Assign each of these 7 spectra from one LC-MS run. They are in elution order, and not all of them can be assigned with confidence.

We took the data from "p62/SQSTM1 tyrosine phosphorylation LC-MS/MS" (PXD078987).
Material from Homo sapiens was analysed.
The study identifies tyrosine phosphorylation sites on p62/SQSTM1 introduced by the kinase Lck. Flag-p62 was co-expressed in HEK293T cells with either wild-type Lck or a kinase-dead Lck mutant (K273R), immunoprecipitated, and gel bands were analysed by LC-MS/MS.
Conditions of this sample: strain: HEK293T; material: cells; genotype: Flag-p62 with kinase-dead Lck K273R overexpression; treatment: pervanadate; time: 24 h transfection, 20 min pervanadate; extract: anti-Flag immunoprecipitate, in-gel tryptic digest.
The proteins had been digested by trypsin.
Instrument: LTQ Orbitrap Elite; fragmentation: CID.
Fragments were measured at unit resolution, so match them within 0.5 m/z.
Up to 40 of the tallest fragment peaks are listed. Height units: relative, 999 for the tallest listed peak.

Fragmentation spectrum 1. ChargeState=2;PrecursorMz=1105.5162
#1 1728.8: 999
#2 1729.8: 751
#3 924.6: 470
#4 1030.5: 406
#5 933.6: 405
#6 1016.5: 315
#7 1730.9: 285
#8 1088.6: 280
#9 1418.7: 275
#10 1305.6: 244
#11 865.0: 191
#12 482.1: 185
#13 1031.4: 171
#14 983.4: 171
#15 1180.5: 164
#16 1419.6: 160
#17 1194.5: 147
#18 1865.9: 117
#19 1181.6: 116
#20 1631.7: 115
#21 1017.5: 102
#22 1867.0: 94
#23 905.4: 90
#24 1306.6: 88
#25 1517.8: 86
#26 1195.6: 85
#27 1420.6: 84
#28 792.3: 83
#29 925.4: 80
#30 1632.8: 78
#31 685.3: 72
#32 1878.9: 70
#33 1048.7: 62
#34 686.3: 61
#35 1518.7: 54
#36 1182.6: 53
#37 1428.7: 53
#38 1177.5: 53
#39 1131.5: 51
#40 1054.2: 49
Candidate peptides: {"NMVHPNVIC[Propionamide]DGC[Carbamidomethyl]NGPVVGTR": "90%"}
Peaks accounted for: b4 482.1, y7 685.3, b7 792.3, y16²⁺ 865.0, b8 905.4, y17-H2O²⁺ 924.6, y17²⁺ 933.6, y18²⁺ 983.4, y10 1016.5, y10 isotope 1017.5, y19²⁺ 1048.7, y11 1131.5, b10-NH3 1177.5, b10 1194.5, b10 isotope 1195.6, y12 1305.6, y12 isotope 1306.6, y13 1418.7, y13 isotope 1419.6, y14 1517.8, y14 isotope 1518.7, y15 1631.7, y15 isotope 1632.8, y16 1728.8, y16 isotope 1729.8, y17 1865.9, y17 isotope 1867.0

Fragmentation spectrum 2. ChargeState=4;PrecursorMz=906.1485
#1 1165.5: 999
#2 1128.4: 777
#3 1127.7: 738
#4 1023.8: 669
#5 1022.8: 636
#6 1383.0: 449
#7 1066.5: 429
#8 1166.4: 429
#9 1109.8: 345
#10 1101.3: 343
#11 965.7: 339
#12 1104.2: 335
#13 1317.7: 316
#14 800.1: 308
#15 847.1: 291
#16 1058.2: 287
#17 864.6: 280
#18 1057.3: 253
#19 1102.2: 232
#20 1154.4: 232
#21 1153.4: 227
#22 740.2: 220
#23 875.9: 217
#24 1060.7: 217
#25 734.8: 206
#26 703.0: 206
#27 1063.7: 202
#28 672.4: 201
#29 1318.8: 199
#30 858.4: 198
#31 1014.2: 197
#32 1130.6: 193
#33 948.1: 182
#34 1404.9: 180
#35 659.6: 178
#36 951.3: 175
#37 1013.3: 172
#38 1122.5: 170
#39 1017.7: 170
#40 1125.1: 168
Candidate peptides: {"KIALESEGRPEEQMESDNC[Propionamide]SGGDDDWTHLSSK": "70%", "none of these": "30%"}
Peaks accounted for: y12²⁺ 659.6, y6 672.4, y13²⁺ 703.0, b19³⁺ 740.2, b14²⁺ 800.1, y15²⁺ 847.1, y7 858.4, b15²⁺ 864.6, y17²⁺ 948.1, y25³⁺ 951.3, b17²⁺ 965.7, b18²⁺ 1022.8, b28³⁺ or b10-H2O 1063.7, y28³⁺ 1066.5, b29³⁺ 1101.3, y29³⁺ 1104.2, b19²⁺ 1109.8, y30³⁺ 1127.7, b20²⁺ or b31-H2O³⁺ 1153.4, y31³⁺ 1165.5, y12 1317.7, y12 isotope 1318.8, b25²⁺ 1383.0

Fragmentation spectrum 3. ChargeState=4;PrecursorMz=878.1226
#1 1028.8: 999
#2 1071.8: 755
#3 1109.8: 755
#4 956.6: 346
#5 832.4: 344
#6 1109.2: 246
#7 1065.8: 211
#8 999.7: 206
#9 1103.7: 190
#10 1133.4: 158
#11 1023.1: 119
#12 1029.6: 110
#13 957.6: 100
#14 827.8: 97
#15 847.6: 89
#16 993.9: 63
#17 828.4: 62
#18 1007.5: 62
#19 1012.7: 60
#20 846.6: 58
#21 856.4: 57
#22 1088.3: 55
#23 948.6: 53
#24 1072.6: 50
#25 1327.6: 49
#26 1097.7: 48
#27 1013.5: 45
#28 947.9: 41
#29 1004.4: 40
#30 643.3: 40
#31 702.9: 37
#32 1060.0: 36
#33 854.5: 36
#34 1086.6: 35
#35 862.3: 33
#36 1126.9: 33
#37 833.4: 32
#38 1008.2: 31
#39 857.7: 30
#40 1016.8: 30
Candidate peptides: {"IALESEGRPEEQM[Oxidation]ESDNC[Propionamide]SGGDDDWTHLSSK": "35%", "none of these": "65%"}
Peaks accounted for: b6 643.3, y13²⁺ 702.9, b8 856.4, y17²⁺ 947.9, y25³⁺ 956.6, y26³⁺ 999.7, y27³⁺ 1028.8, y28³⁺ 1071.8, y29³⁺ 1109.2, y23²⁺ 1327.6

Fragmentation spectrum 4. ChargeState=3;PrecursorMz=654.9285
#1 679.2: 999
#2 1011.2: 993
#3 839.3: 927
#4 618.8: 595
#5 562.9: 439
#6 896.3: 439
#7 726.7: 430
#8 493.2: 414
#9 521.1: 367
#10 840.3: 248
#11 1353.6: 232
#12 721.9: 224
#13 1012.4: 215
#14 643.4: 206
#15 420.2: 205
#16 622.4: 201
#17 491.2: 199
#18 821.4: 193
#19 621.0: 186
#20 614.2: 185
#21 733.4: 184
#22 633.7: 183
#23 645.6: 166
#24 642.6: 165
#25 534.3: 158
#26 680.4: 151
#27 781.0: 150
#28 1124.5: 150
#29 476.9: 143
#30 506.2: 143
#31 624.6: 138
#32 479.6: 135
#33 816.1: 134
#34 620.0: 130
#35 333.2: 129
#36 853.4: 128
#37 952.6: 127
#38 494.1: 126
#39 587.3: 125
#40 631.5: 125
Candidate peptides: {"C[Propionamide]SVC[Carbamidomethyl]PDYDLC[Carbamidomethyl]SVC[Carbamidomethyl]EGK": "70%", "none of these": "30%"}
Peaks accounted for: y3 333.2, y7²⁺ 420.2, y8²⁺ 476.9, y4 493.2, y4 isotope 494.1, b8²⁺ 506.2, b4 521.1, y9²⁺ 534.3, b9²⁺ 562.9, b10-H2O²⁺ 633.7, b10²⁺ 642.6, y6 679.2, y6 isotope 680.4, y12²⁺ 721.9, b12-H2O²⁺ 726.7, b6 733.4, b13²⁺ 816.1, y7-H2O 821.4, y7 839.3, y7 isotope 840.3, b7 896.3, b8 1011.2, b8 isotope 1012.4, b9 1124.5

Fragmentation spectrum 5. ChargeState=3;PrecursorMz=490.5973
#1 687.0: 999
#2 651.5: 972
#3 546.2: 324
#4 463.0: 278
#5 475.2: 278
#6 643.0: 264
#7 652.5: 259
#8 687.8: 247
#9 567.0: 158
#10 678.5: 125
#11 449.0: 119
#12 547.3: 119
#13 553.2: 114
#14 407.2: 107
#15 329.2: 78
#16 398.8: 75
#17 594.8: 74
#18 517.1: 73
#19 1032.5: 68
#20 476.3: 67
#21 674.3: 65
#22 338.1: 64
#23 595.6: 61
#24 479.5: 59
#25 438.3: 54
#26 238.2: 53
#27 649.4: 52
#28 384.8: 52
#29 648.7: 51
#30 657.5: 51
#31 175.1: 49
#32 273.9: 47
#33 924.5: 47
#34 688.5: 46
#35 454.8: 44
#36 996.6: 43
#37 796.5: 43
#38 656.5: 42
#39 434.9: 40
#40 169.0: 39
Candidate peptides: {"PALRPGGFQAHYR": "99%"}
Peaks accounted for: b2 169.0, y1 175.1, y3²⁺ 238.2, y2 338.1, b8²⁺ 398.8, b4 438.3, b9²⁺ 463.0, y3 475.2, y3 isotope 476.3, y4 546.2, y4 isotope 547.3, b11²⁺ 567.0, y10²⁺ 594.8, y11-NH3²⁺ 643.0, b7 649.4, y11²⁺ 651.5, y5 674.3, y12-NH3²⁺ 678.5, y12²⁺ 687.0, b8 796.5, b9 924.5, y9 1032.5

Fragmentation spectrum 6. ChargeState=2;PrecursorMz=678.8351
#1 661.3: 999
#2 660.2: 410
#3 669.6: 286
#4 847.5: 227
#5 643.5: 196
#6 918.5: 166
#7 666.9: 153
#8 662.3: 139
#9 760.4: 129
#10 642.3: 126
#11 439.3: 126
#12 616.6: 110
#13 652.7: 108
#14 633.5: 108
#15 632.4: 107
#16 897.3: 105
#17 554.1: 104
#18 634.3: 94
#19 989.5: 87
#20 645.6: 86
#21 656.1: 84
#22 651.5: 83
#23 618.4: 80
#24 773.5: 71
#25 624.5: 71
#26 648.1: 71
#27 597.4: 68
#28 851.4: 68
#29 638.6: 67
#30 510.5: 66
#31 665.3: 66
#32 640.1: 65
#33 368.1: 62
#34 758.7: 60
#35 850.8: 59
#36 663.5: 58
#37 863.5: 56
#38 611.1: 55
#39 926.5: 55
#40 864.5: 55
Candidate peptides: {"[Formyl]-ILLAASC[Carbamidomethyl]DYFR": "40%", "none of these": "60%"}
Peaks accounted for: b4 439.3, b5 510.5, b6 597.4, y5 760.4, y6 847.5, y7 918.5, y8 989.5

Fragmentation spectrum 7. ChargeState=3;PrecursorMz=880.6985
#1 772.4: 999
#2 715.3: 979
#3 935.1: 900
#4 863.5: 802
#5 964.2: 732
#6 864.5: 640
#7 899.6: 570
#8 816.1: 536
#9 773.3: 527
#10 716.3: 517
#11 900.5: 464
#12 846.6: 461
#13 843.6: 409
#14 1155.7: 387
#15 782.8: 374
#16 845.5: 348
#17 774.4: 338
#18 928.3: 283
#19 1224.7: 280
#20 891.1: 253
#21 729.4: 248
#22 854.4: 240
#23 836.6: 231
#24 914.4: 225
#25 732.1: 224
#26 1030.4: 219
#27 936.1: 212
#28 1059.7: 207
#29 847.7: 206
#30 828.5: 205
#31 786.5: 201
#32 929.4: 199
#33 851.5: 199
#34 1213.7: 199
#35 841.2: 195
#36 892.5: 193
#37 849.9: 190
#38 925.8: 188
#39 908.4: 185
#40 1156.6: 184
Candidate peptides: {"FSFC[Propionamide]C[Carbamidomethyl]SPEPEAEAEAAAGPGPC[Carbamidomethyl]ER": "30%", "none of these": "70%"}
Peaks accounted for: y6 715.3, y7 772.4, y7 isotope 773.3, b14²⁺ 828.5, y8 843.6, b16²⁺ 899.6, y9 914.4, b17²⁺ 935.1, b23-H2O²⁺ 1224.7